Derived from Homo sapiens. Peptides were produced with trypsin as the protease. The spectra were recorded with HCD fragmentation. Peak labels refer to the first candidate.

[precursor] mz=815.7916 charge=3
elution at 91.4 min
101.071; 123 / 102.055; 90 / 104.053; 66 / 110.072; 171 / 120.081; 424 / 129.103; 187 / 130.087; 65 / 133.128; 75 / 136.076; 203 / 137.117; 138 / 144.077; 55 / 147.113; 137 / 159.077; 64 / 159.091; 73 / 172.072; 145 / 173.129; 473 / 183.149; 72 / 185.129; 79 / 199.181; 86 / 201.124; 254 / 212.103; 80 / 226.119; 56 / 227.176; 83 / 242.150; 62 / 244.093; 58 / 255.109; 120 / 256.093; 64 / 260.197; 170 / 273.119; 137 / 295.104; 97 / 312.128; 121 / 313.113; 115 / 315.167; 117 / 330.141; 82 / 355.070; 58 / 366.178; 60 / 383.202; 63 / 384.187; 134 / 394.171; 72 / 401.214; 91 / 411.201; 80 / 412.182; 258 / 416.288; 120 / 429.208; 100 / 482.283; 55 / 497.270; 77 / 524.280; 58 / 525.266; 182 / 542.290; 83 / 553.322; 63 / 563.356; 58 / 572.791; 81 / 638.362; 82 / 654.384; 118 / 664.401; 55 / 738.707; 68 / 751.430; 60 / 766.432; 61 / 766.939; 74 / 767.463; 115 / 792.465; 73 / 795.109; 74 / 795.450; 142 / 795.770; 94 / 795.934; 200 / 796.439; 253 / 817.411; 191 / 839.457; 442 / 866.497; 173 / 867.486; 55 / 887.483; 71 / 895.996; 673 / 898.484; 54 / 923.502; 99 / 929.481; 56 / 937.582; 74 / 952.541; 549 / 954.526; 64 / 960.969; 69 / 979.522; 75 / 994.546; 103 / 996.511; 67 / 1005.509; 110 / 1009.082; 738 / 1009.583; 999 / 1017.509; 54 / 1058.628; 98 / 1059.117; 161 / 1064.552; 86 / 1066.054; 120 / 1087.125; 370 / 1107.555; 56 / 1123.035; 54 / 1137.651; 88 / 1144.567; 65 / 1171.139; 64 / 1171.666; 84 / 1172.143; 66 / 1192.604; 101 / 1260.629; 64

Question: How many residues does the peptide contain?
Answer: The peptide is 23 residues long.

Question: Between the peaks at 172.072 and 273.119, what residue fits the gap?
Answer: Between the peaks lies a gap of 101.047, matching threonine (T), for which the residue mass is 101.048.

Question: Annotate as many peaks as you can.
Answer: 147.113 = y1 +K, 260.197 = y2 +L, 416.288 = y4 +GV, 563.356 = y5 +F, 664.401 = y6 +T, 792.465 = y7 +Q, 923.502 = y8 +M, 994.546 = y9 +A, 795.934 = y14^2, 839.457 = y15^2 +S, 895.996 = y16^2 +L, 1009.082 = y18^2 +LI, 1058.628 = y19^2 +V, 1087.125 = y20^2 +G, 1137.651 = y21^2 +T, 172.072 = b2 +NG, 273.119 = b3 +T, 330.141 = b4 +G, 429.208 = b5 +V, 542.290 = b6 +L, 952.541 = b10, 129.103 = y1-H2O, 130.087 = y1-NH3, 887.483 = y16-NH3^2, 255.109 = b3-H2O, 256.093 = b3-NH3, 312.128 = b4-H2O, 313.113 = b4-NH3, 411.201 = b5-H2O, 412.182 = b5-NH3, 524.280 = b6-H2O, 525.266 = b6-NH3, 751.430 = b8-NH3, 144.077 = a2, 401.214 = a5, 159.077 = int(GT), 173.129 = int(LS-CO), 185.129 = int(LA), 199.181 = int(LI-CO), 201.124 = int(LS), 227.176 = int(LI), 315.167 = int(GTGV), 101.071 = imm Q, 102.055 = imm E, 104.053 = imm M, 120.081 = imm F, 796.439 = y14^2 M+1, 1009.583 = y18^2 M+1

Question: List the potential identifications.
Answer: NGTGVLILSPTRELAMQTFGVLK
Match confidence: 99%

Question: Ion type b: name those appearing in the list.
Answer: b2, b3, b4, b5, b6 and b10.

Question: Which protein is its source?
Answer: ATP-dependent RNA helicase DDX18 (DDX18, Q9NVP1), residues 250 to 272.